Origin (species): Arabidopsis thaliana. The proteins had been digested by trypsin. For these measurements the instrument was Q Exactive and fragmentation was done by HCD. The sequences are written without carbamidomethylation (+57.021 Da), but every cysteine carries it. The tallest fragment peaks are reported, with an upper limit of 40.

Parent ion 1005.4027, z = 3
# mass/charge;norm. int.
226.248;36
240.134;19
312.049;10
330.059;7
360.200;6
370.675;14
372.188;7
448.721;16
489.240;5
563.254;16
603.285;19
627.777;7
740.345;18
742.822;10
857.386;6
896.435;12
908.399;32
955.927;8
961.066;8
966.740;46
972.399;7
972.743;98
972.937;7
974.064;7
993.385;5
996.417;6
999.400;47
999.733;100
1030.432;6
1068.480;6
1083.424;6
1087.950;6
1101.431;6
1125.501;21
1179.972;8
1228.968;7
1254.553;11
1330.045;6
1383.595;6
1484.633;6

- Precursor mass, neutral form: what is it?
  M = (m/z − 1.00728) × 3 = 3013.186 Da.

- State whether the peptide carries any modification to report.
  Yes, it bears phosphorylation on S6.

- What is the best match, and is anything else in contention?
  EKNSVS[+79.9663]DDDEPSFTEEGGDGVHNEANR
P(correct): 90%
Could also be: EKNS[+79.9663]VSDDDEPSFTEEGGDGVHNEANR (confidence 10%)
Localization is not certain.

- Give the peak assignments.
  240.134 = b2-H2O, 360.200 = y3, 370.675 = y6²⁺, 372.188 = b3, 448.721 = y8²⁺, 489.240 = y4, 563.254 = y11²⁺, 603.285 = y5, 627.777 = y12²⁺, 740.345 = y6, 742.822 = y14²⁺, 896.435 = y8, 908.399 = y17²⁺, 972.399 = b9-H3PO4, 972.743 = parent-H3PO4³⁺, 999.400 = parent-H2O³⁺, 999.733 = parent-NH3³⁺, 1030.432 = y19²⁺, 1068.480 = y10, 1087.950 = y20²⁺, 1101.431 = b10-H3PO4, 1125.501 = y11, 1179.972 = y22-H3PO4²⁺, 1228.968 = y22²⁺, 1254.553 = y12, 1330.045 = y25-H3PO4²⁺, 1383.595 = y13, 1484.633 = y14

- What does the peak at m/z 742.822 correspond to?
  The m/z 742.822 peak is y14²⁺, meaning the last 14 residues (TEEGGDGVHNEANR), charge 2+.